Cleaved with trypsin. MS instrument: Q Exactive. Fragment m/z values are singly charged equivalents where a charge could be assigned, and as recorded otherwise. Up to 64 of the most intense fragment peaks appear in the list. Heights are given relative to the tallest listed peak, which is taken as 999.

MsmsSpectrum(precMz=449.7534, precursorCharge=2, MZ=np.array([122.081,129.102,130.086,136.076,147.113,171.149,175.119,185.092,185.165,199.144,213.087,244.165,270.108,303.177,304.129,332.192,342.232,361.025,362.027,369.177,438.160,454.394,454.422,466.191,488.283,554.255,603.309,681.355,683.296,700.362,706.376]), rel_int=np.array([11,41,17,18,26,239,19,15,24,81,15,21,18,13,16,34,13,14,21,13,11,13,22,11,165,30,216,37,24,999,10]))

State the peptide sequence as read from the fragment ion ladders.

The neutral mass of the precursor (m/z 449.7534, 2+) is 897.492 Da.

y series | from C-terminus | start H2O + H+ (19.018):
y1 147.113: +128.095 = K
y3 332.192: +185.079 = a mass that would fit A + N, or G + Q
y(n) 488.283: +156.091 = a mass that would fit R, or G + V
y(n) 603.309: +115.026 = D
y(n) 700.362: +97.053 = P
Spacing between the final y ion and MH+: 198.14 = maybe V + V

With a proton (1.007) as the starting point, the b ladder from the N-terminus reads:
b2 199.144: +198.137 = maybe V + V
b(n) 681.355: +482.211 = a gap (residues unknown)
End of the b ladder to MH+ - H2O: 199.13 = a mass that would fit A + K

The complement of y 332.192 lies 114.04 from b 681.355: N
The complement of y 147.113 lies 71.04 from b 681.355: A

Combined: <gap 198.137>PD<gap 156.091>NAK. These steps give only the mass of each gap.

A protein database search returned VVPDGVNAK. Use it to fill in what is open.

VV accounts for the 198.137 gap (calc. 198.137).
GV accounts for the 156.091 gap (calc. 156.090).
Calculated mass 897.492 Da; observed 897.492 Da.

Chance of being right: 0.99
Fragment matches: y1-H2O 129.10, y1-NH3 130.09, y1 147.11, a2 171.15, int(PD-CO) 185.09, b2 199.14, int(PD) 213.09, int(PDG) 270.11, y3 332.19, int(VPDG) 369.18, y5 488.28, int(PDGVNA) 554.26, y6 603.31, b7 681.36, y7 700.36